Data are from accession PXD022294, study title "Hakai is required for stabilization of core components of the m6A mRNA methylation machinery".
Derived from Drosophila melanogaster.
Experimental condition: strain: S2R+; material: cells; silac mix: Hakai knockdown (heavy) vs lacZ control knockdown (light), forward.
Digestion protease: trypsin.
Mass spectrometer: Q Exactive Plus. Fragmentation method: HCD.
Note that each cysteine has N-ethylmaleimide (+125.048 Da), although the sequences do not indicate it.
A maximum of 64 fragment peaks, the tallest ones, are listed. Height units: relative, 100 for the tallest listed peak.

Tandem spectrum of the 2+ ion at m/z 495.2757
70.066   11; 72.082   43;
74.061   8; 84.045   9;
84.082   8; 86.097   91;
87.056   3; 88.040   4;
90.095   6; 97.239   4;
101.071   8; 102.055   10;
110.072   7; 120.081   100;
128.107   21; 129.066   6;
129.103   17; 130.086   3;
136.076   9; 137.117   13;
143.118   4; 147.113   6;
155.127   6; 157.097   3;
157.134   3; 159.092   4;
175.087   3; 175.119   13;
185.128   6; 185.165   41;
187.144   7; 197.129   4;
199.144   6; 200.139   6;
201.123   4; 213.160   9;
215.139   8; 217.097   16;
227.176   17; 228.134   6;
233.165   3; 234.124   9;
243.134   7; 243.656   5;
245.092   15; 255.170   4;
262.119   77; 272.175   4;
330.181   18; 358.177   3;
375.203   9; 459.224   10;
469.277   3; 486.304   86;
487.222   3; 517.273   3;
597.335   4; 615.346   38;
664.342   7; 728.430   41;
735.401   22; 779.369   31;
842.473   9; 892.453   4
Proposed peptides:
- FNIEPLTR 99%
Modified residues: none | Molecular formula: C45H72N12O13 | Monoisotopic mass: 988.5342 Da | Precursor mass error: +2.7 ppm | Backbone bonds with an ion: 5 of 7 | Stretches of unproven order: P5-T7
Peak assignments: 70.066 imm(P), 74.061 imm(T), 84.045 imm(E-H2O), 86.097 imm(L/I), 87.056 imm(N), 102.055 imm(E), 120.081 imm(F), 175.119 y1, 187.144 int. LT-CO, 197.129 int. LT-H2O, 200.139 int. NI-CO, 215.139 int. LT, 228.134 int. NI, 234.124 a2, 243.134 int. IE, 243.656 y4 2+, 245.092 b2-NH3, 262.119 b2, 358.177 b3-NH3, 375.203 b3, 469.277 y4-NH3, 486.304 y4, 487.222 b4-NH3, 597.335 y5-H2O, 615.346 y5, 728.430 y6, 842.473 y7